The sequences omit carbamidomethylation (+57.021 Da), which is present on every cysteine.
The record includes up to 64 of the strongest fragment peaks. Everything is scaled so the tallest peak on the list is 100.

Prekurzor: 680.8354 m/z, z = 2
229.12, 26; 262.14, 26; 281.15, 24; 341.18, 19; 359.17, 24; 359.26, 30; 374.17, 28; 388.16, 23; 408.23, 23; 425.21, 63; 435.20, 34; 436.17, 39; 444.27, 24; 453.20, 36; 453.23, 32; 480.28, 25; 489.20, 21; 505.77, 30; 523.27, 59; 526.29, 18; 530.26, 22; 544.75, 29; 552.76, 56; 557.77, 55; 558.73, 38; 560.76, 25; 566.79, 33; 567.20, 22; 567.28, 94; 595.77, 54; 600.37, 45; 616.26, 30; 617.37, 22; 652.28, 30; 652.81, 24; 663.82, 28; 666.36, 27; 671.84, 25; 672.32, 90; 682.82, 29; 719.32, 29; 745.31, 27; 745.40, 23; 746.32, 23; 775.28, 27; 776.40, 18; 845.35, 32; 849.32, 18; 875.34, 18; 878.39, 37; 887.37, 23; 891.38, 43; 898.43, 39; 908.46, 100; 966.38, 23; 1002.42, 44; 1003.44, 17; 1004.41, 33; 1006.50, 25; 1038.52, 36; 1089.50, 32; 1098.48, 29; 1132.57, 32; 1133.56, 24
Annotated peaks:
* 229.12 = b2
* 359.26 = y3
* 388.16 = internal-SHY
* 425.21 = a4
* 435.20 = b4-H2O
* 436.17 = b4-NH3
* 453.20 = b4
* 523.27 = y8++
* 557.77 = y9-H2O++
* 566.79 = y9++
* 616.26 = b5
* 671.84 = p-H2O++
* 672.32 = p-NH3++
* 745.31 = b6
* 745.40 = y6
* 908.46 = y7
* 1002.42 = b8
* 1098.48 = b9-NH3
* 1132.57 = y9
Top candidate: N(deam)ISHYEEQLVK, firm, 98%
Modifications: deamidation on N1
Precursor error: -7.9 ppm
Backbone bonds with an ion: 6 of 10
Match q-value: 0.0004
Precursor neutral mass: 1359.656 Da
Stretches of unproven order: N1-I2, E7-Q8, L9-K11

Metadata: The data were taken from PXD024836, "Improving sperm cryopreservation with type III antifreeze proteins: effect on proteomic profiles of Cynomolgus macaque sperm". Sample conditions: organism: Macaca fascicularis; material: sperm. The proteins were cleaved with trypsin. MS/MS acquired on timsTOF Pro.